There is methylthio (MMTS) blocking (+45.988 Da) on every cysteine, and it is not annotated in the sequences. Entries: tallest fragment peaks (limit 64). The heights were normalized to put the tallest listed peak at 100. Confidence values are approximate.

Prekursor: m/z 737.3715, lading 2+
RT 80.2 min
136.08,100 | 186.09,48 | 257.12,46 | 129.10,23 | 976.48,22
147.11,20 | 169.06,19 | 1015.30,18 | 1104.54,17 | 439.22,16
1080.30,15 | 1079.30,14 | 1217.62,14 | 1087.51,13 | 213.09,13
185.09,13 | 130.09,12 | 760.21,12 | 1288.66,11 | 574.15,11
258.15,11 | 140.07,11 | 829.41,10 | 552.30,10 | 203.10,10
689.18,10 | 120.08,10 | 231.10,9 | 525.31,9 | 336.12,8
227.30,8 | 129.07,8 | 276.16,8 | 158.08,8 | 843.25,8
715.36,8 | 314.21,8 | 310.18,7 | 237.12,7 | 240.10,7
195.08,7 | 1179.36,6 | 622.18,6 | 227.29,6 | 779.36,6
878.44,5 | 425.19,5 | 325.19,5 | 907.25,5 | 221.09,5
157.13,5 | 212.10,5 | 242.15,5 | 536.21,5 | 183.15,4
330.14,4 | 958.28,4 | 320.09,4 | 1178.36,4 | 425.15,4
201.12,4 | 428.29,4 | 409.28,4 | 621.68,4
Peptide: GQALQFNYLYEK (confidence 0.99)
Calculated mass: 1472.7300 Da
Error: -1.0 ppm
Explained intensity: 58%
Cleavages seen: 10 of 11
Residues the ladder does not order: G1-Q2
Ion assignments:
147.11 → y1
276.16 → y2
439.22 → y3
552.30 → y4
715.36 → y5
829.41 → y6
976.48 → y7
1104.54 → y8
1217.62 → y9
1288.66 → y10
186.09 → b2
257.12 → b3
129.10 → y1-H2O
130.09 → y1-NH3
258.15 → y2-H2O
1087.51 → y8-NH3
169.06 → b2-NH3
240.10 → b3-NH3
242.15 → int. LQ
425.19 → int. FNY
120.08 → imm. F
136.08 → imm. Y

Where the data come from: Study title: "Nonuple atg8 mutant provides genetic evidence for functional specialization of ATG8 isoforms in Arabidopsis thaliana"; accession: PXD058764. The sample material stems from Arabidopsis thaliana. The sample: strain: Col-0; material: seedlings, 7-day-old; extract: streptavidin pull-down of biotinylated proteins, on-bead trypsin digest. Digestion: trypsin. Mass spectrometer: Orbitrap Exploris 480. Fragmentation method: HCD.